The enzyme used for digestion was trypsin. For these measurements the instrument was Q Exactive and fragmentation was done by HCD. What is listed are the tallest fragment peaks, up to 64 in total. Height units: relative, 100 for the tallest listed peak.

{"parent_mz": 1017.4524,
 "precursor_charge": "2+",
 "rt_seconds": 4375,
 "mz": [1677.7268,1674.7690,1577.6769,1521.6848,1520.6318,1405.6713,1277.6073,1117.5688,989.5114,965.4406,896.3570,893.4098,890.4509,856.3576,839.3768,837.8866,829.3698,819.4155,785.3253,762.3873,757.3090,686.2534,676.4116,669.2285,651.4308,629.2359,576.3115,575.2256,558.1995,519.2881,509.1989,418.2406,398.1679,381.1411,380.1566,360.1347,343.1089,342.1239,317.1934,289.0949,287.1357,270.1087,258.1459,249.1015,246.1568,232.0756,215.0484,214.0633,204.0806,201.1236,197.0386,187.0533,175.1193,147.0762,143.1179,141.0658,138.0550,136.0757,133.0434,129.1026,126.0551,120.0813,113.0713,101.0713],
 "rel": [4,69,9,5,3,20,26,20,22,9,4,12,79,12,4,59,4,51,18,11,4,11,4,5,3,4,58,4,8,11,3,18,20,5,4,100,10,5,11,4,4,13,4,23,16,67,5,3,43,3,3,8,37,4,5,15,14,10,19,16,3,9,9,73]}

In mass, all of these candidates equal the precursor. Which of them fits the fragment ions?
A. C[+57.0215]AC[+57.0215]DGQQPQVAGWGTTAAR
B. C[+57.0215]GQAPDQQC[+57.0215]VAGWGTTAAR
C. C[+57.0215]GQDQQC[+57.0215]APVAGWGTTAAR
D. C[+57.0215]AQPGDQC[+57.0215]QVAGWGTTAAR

Answer: D (C[+57.0215]AQPGDQC[+57.0215]QVAGWGTTAAR).

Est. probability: 99%
Ion assignments: {"b3": 360.1347, "y9": 890.4509, "imm. Q": 101.0713, "y16": 1674.7690, "b2": 232.0756, "y16^2": 837.8866, "y6": 576.3115, "y8": 819.4155, "a2": 204.0806, "y1": 175.1193, "y12": 1277.6073, "y10": 989.5114, "y13": 1405.6713, "y11": 1117.5688, "int. QPGD": 398.1679, "a1": 133.0434, "y4": 418.2406, "y2": 246.1568, "int. PGD": 270.1087, "y17-NH3^2": 893.4098, "int. PGDQC[+57.0215]Q": 686.2534, "y7": 762.3873, "y3": 317.1934, "y5": 519.2881, "b3-NH3": 343.1089, "int. PGDQC[+57.0215]": 558.1995, "b3-H2O": 342.1239, "b6": 629.2359, "y16-NH3^2": 829.3698, "int. QC[+57.0215]": 289.0949, "b2-H2O": 214.0633}